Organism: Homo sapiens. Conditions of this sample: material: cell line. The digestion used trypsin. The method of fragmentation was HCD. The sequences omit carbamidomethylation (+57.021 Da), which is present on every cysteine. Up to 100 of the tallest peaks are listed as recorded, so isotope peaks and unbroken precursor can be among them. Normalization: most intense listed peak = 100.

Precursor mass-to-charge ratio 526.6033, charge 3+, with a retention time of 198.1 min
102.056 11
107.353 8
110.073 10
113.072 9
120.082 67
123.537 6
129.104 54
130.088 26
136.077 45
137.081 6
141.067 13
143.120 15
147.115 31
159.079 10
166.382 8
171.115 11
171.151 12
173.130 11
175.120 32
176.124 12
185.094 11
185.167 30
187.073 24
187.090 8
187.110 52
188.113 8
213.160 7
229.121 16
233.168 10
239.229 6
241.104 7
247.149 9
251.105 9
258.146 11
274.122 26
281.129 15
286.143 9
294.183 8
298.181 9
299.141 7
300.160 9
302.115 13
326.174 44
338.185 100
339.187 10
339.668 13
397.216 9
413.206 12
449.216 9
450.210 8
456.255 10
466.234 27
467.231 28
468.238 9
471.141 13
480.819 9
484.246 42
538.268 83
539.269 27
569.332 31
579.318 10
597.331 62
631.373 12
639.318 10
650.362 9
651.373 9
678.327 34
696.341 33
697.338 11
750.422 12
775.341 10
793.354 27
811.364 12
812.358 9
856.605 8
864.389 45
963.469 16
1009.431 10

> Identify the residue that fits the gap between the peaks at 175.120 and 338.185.
The spacing comes out at 163.065. That corresponds to tyrosine (Y), residue mass 163.063.

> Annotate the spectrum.
338.185 is y2, 538.268 is y4, 597.331 is b6, 136.077 is imm Y, 864.389 is y8-H2O, 326.174 is internal PLD, 484.246 is b5, 678.327 is y6-H2O, 696.341 is y6, 175.120 is y1, 569.332 is a6, 185.167 is internal IV-CO, 467.231 is y3, 466.234 is b5-H2O, 793.354 is y7-H2O, 539.269 is y4 isotope, 187.073 is internal DA, 229.121 is internal LD, 963.469 is y9-H2O, 143.120 is internal VA-CO, 141.067 is internal GT-H2O, 339.668 is y6-H2O++, 413.206 is b4, 811.364 is y7, 171.115 is internal VA, 185.094 is b2, 102.056 is imm E, 579.318 is b6-H2O, 639.318 is y5, 339.187 is y2 isotope, 159.079 is internal GT, 449.216 is y3-H2O, 298.181 is b3, 397.216 is internal PLDA, 286.143 is internal VAD, 300.160 is internal LDA, 468.238 is y3 isotope, 450.210 is y3-NH3, 213.160 is internal IV, 137.081 is imm Y isotope

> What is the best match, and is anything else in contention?
SPLDAIVADGTAEYR
Match confidence: near certain
Lower-ranked matches: none found

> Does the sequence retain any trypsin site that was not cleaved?
Zero missed sites.

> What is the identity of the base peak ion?
At m/z 338.185 the ion is y2, which denotes the last 2 residues (YR), charge 1+.

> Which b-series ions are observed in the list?
b2, b3, b4, b5 and b6.

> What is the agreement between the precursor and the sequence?
The theoretical m/z is 526.5984, which gives an error of +9.3 ppm.